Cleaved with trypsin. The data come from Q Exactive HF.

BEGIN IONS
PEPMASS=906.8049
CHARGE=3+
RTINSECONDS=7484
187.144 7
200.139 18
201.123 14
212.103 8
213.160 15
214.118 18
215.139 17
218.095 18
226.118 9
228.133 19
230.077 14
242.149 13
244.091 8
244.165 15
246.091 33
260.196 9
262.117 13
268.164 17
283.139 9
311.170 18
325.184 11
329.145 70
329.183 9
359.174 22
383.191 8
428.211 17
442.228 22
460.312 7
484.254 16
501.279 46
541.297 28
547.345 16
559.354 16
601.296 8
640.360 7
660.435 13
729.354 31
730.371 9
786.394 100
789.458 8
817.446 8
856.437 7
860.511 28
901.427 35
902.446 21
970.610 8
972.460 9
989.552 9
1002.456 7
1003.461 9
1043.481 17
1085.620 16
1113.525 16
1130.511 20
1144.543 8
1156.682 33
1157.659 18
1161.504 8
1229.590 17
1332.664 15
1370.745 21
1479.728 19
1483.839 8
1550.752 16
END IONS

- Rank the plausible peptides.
  VNDVLVFNPAVAFDNNEAELSSLLK
Confidence: 99%

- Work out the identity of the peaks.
  y3++ (187.144) | b2+ (214.118) | AVA internal (242.149) | y2+ (260.196) | PAV internal (268.164) | NPA internal (283.139) | b3+ (329.145) | FNP internal (359.174) | b4+ (428.211) | NDVL internal (442.228) | y4+ (460.312) | b5+ (541.297) | y5+ (547.345) | PAVAFD internal (601.296) | b6+ (640.360) | y6+ (660.435) | y7+ (789.458) | y8+ (860.511) | y9+ (989.552) | y12+ (1332.664) | y13+ (1479.728) | y14+ (1550.752)

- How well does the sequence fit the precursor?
  Theoretical m/z 906.8043; mass error +0.6 ppm.